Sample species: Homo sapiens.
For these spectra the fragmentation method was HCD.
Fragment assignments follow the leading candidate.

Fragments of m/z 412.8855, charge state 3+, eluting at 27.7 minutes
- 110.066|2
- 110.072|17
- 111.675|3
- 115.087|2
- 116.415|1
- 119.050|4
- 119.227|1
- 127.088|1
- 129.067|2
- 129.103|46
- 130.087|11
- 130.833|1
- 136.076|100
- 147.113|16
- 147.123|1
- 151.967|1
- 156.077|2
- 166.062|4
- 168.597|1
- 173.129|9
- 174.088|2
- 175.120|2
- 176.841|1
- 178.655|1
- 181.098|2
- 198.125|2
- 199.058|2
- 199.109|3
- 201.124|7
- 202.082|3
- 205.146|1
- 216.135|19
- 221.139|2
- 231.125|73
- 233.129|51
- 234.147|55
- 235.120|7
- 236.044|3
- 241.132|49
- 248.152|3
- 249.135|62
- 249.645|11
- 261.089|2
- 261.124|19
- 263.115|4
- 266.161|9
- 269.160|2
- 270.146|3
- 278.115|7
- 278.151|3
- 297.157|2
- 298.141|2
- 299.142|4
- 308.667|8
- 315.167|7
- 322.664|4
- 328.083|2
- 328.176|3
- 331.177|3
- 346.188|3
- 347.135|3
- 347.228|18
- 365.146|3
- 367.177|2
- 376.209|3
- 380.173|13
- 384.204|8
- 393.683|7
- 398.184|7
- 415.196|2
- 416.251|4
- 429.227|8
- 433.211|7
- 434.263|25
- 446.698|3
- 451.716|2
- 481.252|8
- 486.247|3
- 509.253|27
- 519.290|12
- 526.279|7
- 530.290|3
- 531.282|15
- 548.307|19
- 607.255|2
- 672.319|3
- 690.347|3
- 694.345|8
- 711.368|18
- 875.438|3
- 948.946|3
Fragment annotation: 110.07 (Imm-H), 129.10 (y1-18), 130.09 (y1-17), 136.08 (Imm-Y), 147.11 (y1), 173.13 (internal-SI-28), 174.09 (internal-NS-28), 201.12 (internal-SI), 202.08 (internal-NS), 216.14 (y2-18), 233.13 (internal-PY-28), 234.15 (y2), 235.12 (internal-HP), 248.15 (b2-18), 249.14 (b2-17), 261.12 (internal-PY), 266.16 (b2), 278.12 (internal-YN), 297.16 (internal-NSI-18), 315.17 (internal-NSI), 346.19 (b3-17), 347.14 (internal-YNS-18), 347.23 (y3), 365.15 (internal-YNS), 393.68 (b6-17(2+)), 398.18 (internal-HPY), 416.25 (y4-18), 434.26 (y4), 486.25 (y8(2+)), 509.25 (b4-17), 526.28 (b4), 530.29 (y5-18), 531.28 (y5-17), 548.31 (y5), 672.32 (b5-17), 694.35 (y6-17), 711.37 (y6)
Proposed peptide: KHPYYNSISK
Estimated probability: 99%
Other candidates: -
Modifications: none
Formula: C57H85N15O16
Mass error: +3.9 ppm
Share of listed intensity explained: 68%
Backbone bonds with an ion: 7 of 9
Organism: Homo sapiens
Order not fixed by the main ion series: K1-H2, P3-Y4